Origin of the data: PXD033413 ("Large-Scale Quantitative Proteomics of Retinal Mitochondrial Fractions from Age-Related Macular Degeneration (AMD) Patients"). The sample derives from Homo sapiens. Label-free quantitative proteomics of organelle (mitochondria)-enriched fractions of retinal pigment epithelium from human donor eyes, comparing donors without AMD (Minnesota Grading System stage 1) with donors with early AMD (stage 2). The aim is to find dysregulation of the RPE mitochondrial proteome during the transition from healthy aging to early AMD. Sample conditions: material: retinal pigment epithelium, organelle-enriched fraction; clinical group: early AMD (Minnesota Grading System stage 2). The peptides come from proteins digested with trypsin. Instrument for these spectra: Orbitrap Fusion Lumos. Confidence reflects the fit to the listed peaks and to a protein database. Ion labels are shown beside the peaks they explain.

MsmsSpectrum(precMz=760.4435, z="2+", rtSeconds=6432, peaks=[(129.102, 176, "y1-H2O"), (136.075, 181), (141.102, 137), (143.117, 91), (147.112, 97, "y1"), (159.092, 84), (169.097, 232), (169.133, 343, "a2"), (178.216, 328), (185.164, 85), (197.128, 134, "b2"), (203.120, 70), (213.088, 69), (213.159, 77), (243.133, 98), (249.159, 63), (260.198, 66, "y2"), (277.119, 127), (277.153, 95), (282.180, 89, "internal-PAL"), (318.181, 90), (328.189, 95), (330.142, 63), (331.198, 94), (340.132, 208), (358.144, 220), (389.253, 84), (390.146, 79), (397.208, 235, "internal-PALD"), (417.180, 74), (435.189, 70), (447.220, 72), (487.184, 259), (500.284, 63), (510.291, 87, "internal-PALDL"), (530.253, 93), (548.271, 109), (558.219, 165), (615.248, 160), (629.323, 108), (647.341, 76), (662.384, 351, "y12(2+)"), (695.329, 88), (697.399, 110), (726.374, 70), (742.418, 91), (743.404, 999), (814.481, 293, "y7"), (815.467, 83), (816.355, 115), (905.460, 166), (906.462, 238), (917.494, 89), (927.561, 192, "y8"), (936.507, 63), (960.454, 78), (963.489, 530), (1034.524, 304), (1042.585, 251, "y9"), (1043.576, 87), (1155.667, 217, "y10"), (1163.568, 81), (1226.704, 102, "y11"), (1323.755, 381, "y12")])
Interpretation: PVPALDLGQQLQLK (0.99)
Modifications: none; Chemical formula: C69H118N18O20; Monoisotopic mass: 1518.8770 Da; Error: -3.0 ppm; Precursor neutral mass: 1518.872 Da; Peptide ends: one end was not made by the enzyme